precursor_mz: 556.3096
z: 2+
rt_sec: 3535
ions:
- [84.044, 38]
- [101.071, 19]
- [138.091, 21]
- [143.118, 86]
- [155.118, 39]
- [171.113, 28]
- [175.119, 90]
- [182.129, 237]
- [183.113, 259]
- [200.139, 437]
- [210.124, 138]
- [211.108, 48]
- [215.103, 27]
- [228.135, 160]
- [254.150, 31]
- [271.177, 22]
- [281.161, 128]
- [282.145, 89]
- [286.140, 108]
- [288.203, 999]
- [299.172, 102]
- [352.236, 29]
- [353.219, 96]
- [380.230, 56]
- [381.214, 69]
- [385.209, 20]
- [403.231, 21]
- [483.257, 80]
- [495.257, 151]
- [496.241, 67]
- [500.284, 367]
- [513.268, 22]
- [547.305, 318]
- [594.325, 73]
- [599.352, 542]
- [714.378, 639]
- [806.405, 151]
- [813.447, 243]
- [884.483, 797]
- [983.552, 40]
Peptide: QVAVDVPDIR
Match confidence: 99%
Other contenders: -
PTMs: none
Chemical formula: C48H82N14O16
Monoisotopic mass: 1110.6033 Da
Matched intensity: 90%
Precursor neutral mass: 1110.605 Da
Order not shown by the fragments: none
Labelled peaks:
y2: 288.203
y8: 884.483
y6: 714.378
y5: 599.352
a2: 200.139
y4: 500.284
precursor-H2O^2: 547.305
y7: 813.447
b2: 228.135
b8-H2O: 806.405
b5-H2O: 495.257
b2-H2O: 210.124
b3-H2O: 281.161
AVD internal: 286.140
b3: 299.172
y1: 175.119
b3-NH3: 282.145
VA-CO internal: 143.118
y4-NH3: 483.257
b6-H2O: 594.325
b4-NH3: 381.214
b5-NH3: 496.241
b4-H2O: 380.230
b2-NH3: 211.108
y9: 983.552
imm(Q-NH3): 84.044
VA internal: 171.113
VD internal: 215.103
b5: 513.268
a3: 271.177
y3: 403.231
VAVD internal: 385.209
a1: 101.071

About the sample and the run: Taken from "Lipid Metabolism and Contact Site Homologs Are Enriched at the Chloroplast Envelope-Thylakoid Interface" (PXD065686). organism=Lathyrus oleraceus. Experimental condition: material: chloroplast membrane fraction; extract: sucrose gradient membrane fraction, in-gel tryptic digest. Protease for the digest: trypsin. The experiment used Orbitrap Eclipse as its mass spectrometer.